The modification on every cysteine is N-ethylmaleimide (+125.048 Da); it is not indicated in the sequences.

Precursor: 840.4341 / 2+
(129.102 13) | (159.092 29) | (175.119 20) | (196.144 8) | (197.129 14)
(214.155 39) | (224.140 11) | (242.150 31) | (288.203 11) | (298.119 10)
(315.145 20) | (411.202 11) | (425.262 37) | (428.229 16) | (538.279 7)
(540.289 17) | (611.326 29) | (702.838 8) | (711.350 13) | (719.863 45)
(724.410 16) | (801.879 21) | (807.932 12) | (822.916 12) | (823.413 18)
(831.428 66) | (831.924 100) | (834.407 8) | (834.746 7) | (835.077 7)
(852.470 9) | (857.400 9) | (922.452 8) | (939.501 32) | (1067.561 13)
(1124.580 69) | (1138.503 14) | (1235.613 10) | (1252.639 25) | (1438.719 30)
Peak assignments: 175.119 y1 +R, 288.203 y2 +L, 425.262 y3 +H, 540.289 y4 +D, 611.326 y5 +A, 724.410 y6 +I, 852.470 y7 +Q, 939.501 y8 +S, 1067.561 y9 +Q, 1124.580 y10 +G, 1252.639 y11 +Q, 1438.719 y12 +W, 719.863 y12(2+), 242.150 b2 +QI, 428.229 b3 +W, 1235.613 y11-17, 711.350 y12-17(2+), 224.140 b2-18, 411.202 b3-17, 538.279 b4-18, 214.155 a2, 831.428 p-18(2+), 831.924 p-17(2+), 315.145 WQ internal, 159.092 immonium W
Candidate sequences:
* QIWQGQSQIADHLR - high, 99%
Formula: C73H114N24O22
Monoisotopic mass: 1678.8540 Da
Mass error: -0.2 ppm
Protein: Ergic53, isoform A (ergic53, Q9V3A8)
Protein's organism: Drosophila melanogaster
Residues the ladder does not order: Q1-I2

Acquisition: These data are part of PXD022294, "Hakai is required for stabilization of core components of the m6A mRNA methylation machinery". The sample comes from Drosophila melanogaster. Recorded for this sample: strain: S2R+; material: cells; genotype: control knockdown (lacZ dsRNA). Proteins were subjected to digestion with trypsin. Fragmentation by HCD; spectra measured on Q Exactive Plus.